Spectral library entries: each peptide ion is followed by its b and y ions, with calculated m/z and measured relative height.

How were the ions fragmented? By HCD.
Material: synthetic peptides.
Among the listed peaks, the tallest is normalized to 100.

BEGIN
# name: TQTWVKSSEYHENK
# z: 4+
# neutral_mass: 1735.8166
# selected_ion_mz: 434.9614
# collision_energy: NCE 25
# m/z|Abund|ion
147.11|5.0|y1
230.11|18.0|b2
261.16|9.0|y2
264.13|5.0|y4(2+)
331.16|2.0|b3
345.66|20.0|y5(2+)
374.51|3.0|y9(3+)
390.20|4.0|y3
407.54|3.0|y10(3+)
453.70|3.0|y7(2+)
469.56|10.0|y11(3+)
497.22|16.0|y8(2+)
503.24|100.0|y12(3+)
517.24|1.0|b4
527.26|8.0|y4
530.91|2.0|b13(3+)
545.93|12.0|y13(3+)
561.26|22.0|y9(2+)
610.80|26.0|y10(2+)
690.32|8.0|y5
703.84|8.0|y11(2+)
754.36|2.0|y12(2+)
818.39|2.0|y13(2+)
819.36|1.0|y6
906.40|2.0|y7
993.43|6.0|y8
END

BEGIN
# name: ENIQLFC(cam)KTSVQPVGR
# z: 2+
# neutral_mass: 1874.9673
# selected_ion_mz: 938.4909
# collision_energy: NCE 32
# m/z|Abund|ion
175.12|4.0|y1
232.14|13.0|y2
244.09|47.0|b2
357.18|20.0|b3
428.26|59.0|y4
485.24|20.0|b4
556.32|19.0|y5
598.32|6.0|b5
639.83|6.0|y11(2+)
655.39|9.0|y6
696.38|10.0|y12(2+)
742.42|32.0|y7
745.39|6.0|b6
760.41|6.0|y13(2+)
816.95|14.0|y14(2+)
843.47|53.0|y8
971.56|33.0|y9
1131.59|66.0|y10
1278.66|100.0|y11
1391.75|48.0|y12
1519.80|26.0|y13
END

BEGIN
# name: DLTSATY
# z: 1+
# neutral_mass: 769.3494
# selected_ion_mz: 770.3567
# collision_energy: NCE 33
# m/z|Abund|ion
182.08|16.0|y1
229.12|100.0|b2
283.13|58.0|y2
330.17|46.0|b3
354.17|9.0|y3
417.20|6.0|b4
488.24|15.0|b5
542.25|3.0|y5
589.28|8.0|b6
END

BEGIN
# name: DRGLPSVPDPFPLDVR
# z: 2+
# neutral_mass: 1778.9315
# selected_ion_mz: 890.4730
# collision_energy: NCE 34
# m/z|Abund|ion
175.12|12.0|y1
272.14|3.0|b2
274.19|78.0|y2
329.16|1.0|b3
389.21|1.0|y3
442.24|3.0|b4
599.35|4.0|y5
626.33|2.0|b6
725.39|5.0|b7
822.45|11.0|b8
832.96|12.0|y15(2+)
843.47|100.0|y7
937.47|95.0|b9
1055.55|7.0|y9
1154.62|2.0|y10
1181.59|5.0|b11
1338.71|5.0|y12
1391.73|3.0|b13
1506.76|26.0|b14
1508.81|2.0|y14
1605.83|1.0|b15
END

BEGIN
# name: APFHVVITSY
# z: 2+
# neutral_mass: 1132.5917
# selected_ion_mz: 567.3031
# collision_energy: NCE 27
# m/z|Abund|ion
169.10|2.0|b2
182.08|85.0|y1
269.11|100.0|y2
326.18|3.0|b6(2+)
370.16|21.0|y3
382.73|4.0|b7(2+)
433.25|9.0|b8(2+)
453.22|7.0|b4
476.77|4.0|b9(2+)
483.24|5.0|y4
531.78|1.0|y9(2+)
552.29|29.0|b5
582.31|1.0|y5
651.36|53.0|b6
764.45|66.0|b7
865.49|37.0|b8
952.53|18.0|b9
END

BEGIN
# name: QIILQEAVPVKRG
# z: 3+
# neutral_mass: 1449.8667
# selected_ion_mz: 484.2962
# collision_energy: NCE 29
# m/z|Abund|ion
232.14|3.0|y2
242.15|51.0|b2
278.68|17.0|y5(2+)
328.22|2.0|y6(2+)
355.23|17.0|b3
360.24|3.0|y3
363.73|1.0|y7(2+)
428.26|8.0|y8(2+)
459.30|3.0|y4
468.32|2.0|b4
492.29|44.0|y9(2+)
548.83|100.0|y10(2+)
556.36|88.0|y5
596.38|1.0|b5
605.37|81.0|y11(2+)
655.42|16.0|y6
661.91|7.0|y12(2+)
725.42|2.0|b6
726.46|22.0|y7
796.46|2.0|b7
855.50|32.0|y8
983.56|12.0|y9
1096.65|3.0|y10
END

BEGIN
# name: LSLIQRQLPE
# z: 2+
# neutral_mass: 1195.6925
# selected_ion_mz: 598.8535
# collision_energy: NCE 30
# m/z|Abund|ion
201.12|10.0|b2
245.11|100.0|y2
314.21|5.0|b3
358.20|3.0|y3
420.26|5.0|b7(2+)
476.80|3.0|b8(2+)
642.36|8.0|y5
711.45|4.0|b6
770.42|20.0|y6
839.51|15.0|b7
883.50|16.0|y7
952.59|53.0|b8
996.58|7.0|y8
1083.62|7.0|y9
END

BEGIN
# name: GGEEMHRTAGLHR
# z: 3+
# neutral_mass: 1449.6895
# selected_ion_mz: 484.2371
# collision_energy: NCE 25
# m/z|Abund|ion
115.05|17.9|b2
175.12|29.8|y1
241.65|4.8|y4(2+)
244.09|22.6|b3
312.18|3.6|y2
373.14|9.5|b4
399.17|23.8|b7(2+)
405.74|40.5|y7(2+)
449.70|16.7|b8(2+)
474.27|86.9|y8(2+)
482.28|25.0|y4
485.21|20.2|b9(2+)
504.18|4.8|b5
539.79|100.0|y9(2+)
553.32|14.3|y5
570.27|4.8|b11(2+)
604.31|97.6|y10(2+)
638.80|22.6|b12(2+)
641.23|11.9|b6
654.37|16.7|y6
668.83|45.2|y11(2+)
1139.53|7.1|b11
END

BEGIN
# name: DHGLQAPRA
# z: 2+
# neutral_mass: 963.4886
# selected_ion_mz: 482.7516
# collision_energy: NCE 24
# m/z|Abund|ion
253.09|80.8|b2
310.11|15.4|b3
343.21|11.5|y3
414.25|15.4|y4
423.20|15.4|b4
425.24|34.6|y8(2+)
438.23|3.8|b8(2+)
542.30|30.8|y5
551.26|7.7|b5
622.29|7.7|b6
655.39|11.5|y6
712.41|100.0|y7
END

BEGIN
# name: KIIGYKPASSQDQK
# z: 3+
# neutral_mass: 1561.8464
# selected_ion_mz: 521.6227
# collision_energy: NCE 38
# m/z|Abund|ion
147.11|14.6|y1
242.19|9.8|b2
275.17|17.1|y2
355.27|7.3|b3
390.20|9.8|y3
430.71|12.2|y8(2+)
494.76|7.3|y9(2+)
518.26|4.9|y4
575.36|9.8|b5
604.80|4.9|y11(2+)
605.29|12.2|y5
661.34|9.8|y12(2+)
692.32|29.3|y6
703.45|4.9|b6
717.88|4.9|y13(2+)
763.36|22.0|y7
860.41|100.0|y8
988.51|4.9|y9
1208.59|4.9|y11
END